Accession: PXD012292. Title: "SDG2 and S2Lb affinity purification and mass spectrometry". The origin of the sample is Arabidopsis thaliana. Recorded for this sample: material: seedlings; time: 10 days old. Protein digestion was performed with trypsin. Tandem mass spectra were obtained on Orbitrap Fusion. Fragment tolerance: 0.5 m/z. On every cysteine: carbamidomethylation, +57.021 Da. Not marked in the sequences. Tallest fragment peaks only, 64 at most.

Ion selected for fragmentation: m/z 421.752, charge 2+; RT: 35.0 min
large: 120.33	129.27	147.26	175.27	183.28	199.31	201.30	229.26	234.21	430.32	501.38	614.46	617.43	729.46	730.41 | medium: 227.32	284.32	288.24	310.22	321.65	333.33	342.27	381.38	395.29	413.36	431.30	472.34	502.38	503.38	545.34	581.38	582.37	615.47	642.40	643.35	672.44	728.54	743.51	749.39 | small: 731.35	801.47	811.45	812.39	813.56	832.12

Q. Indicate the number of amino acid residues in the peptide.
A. The peptide is 8 residues long.

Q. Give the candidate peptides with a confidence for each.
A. LDLAPVSK (prob. 0.99)

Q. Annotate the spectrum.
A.
147.26  y1
201.30  a2
229.26  b2
234.21  y2
333.33  y3
342.27  b3
395.29  b4-H2O
430.32  y4
431.30  y4 isotope
501.38  y5
502.38  y5 isotope
614.46  y6
615.47  y6 isotope
729.46  y7
730.41  y7 isotope